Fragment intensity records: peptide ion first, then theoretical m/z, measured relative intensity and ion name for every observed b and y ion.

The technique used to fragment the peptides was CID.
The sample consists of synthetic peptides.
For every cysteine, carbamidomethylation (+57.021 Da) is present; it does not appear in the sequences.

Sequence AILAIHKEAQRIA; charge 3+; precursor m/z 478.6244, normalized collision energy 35
185.1284   10 b(2)
298.2125   4 b(3)
369.2496   3 b(4)
408.2403   5 y(7)++
438.7687   2 b(8)++
487.2987   1 y(4)
533.3118   10 y(9)++
558.3358   3 y(5)
568.8304   26 y(10)++
616.3671   3 b(11)++
619.3926   1 b(6)
625.3724   100 y(11)++
672.9092   2 b(12)++
681.9144   3 y(12)++
687.3784   4 y(6)
815.4734   1 y(7)

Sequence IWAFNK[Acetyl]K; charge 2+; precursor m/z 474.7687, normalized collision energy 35
300.1707   43 b(2)
371.2078   8 b(3)
418.2267   6 y(6)++
431.2613   4 y(3)
518.2762   1 b(4)
578.3297   15 y(4)
649.3668   100 y(5)
835.4461   6 y(6)

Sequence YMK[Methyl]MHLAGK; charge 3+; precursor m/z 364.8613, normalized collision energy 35
147.1128   7 y(1)
194.6314   6 y(4)++
204.1343   12 y(2)
219.1145   17 b(3)++
263.1608   6 y(5)++
275.1714   47 y(3)
295.1111   4 b(2)
328.6811   4 y(6)++
353.1642   79 b(5)++
388.2554   50 y(4)
399.7364   66 y(7)++
409.7062   36 b(6)++
437.2217   2 b(3)
445.2248   22 b(7)++
465.2566   100 y(8)++
473.7355   37 b(8)++
525.3143   6 y(5)
568.2622   4 b(4)
656.3549   2 y(6)
705.3211   23 b(5)

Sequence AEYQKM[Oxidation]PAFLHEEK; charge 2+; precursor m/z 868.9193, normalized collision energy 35
276.1554   5 y(2)
364.1503   7 b(3)
405.1980   5 y(3)
437.2269   2 y(7)++
468.2182   2 b(8)++
492.2089   14 b(4)
541.7524   2 b(9)++
542.2569   21 y(4)
559.2710   2 y(9)++
620.3038   16 b(5)
623.3184   5 y(10)++
655.3409   20 y(5)
666.8239   12 b(11)++
687.3477   9 y(11)++
731.3452   21 b(12)++
767.3392   36 b(6)
768.8794   38 y(12)++
795.8665   30 b(13)++
802.4094   20 y(6)
833.4007   23 y(13)++
873.4465   2 y(7)
935.4291   7 b(8)
970.4993   100 y(8)
1082.4976   11 b(9)
1117.5347   41 y(9)
1195.5817   16 b(10)
1245.6296   16 y(10)
1332.6405   9 b(11)
1461.6831   4 b(12)
1590.7257   2 b(13)

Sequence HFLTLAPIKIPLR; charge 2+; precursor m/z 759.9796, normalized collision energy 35
285.1346   25 b(2)
385.2558   16 y(3)
390.7238   3 b(7)++
398.2187   6 b(3)
454.3080   9 y(8)++
498.3398   12 y(4)
499.2664   9 b(4)
510.8500   3 y(9)++
511.3133   6 b(9)++
561.3739   6 y(10)++
567.8553   6 b(10)++
612.3504   22 b(5)
616.3817   9 b(11)++
617.9159   25 y(11)++
626.4348   16 y(5)
672.9238   6 b(12)++
683.3875   59 b(6)
691.4501   38 y(12)++
739.5189   22 y(6)
780.4403   3 b(7)
836.5717   100 y(7)
893.5244   9 b(8)
907.6088   59 y(8)
1020.6928   25 y(9)
1021.6193   19 b(9)
1121.7405   34 y(10)
1134.7034   12 b(10)
1234.8246   47 y(11)
1344.8402   12 b(12)
1381.8929   3 y(12)